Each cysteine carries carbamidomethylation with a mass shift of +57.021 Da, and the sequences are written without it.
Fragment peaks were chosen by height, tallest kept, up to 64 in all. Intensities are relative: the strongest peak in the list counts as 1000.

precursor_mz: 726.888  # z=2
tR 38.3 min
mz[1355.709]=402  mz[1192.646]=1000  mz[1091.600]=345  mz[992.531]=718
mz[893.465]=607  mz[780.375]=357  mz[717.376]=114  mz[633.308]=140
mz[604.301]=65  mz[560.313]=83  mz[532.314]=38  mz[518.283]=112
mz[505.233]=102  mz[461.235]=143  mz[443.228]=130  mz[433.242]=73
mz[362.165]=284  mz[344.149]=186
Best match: PYTVVLFDEIEK [99%]
Theoretical neutral mass: 1451.7548 Da
Share of listed intensity explained: 87%
Cleavages seen: 8 of 11
Protein match: Chaperone protein ClpC1, chloroplastic (CLPC1, Q9FI56)
Protein positions: 710-721
Organism: Arabidopsis thaliana
Neutral mass: 1451.761 Da
Order taken from the database: E9-K12
Ions assigned:
mz[1355.709]=402[y11+]  mz[1192.646]=1000[y10+]  mz[1091.600]=345[y9+]  mz[992.531]=718[y8+]
mz[893.465]=607[y7+]  mz[780.375]=357[y6+]  mz[717.376]=114[unknown]  mz[633.308]=140[y5+]
mz[604.301]=65[unknown]  mz[560.313]=83[b5+]  mz[532.314]=38[a5+]  mz[518.283]=112[y4+]
mz[505.233]=102[int LFDE]  mz[461.235]=143[b4+]  mz[443.228]=130[b4-H2O+]  mz[433.242]=73[a4+]
mz[362.165]=284[unknown]  mz[344.149]=186[unknown]

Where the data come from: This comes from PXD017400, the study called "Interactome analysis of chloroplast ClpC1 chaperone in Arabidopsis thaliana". The sample was obtained from Arabidopsis thaliana. Sample conditions: material: rosette leaf, StrepTactin affinity eluate. Proteolysis was carried out with trypsin. Run on Q Exactive.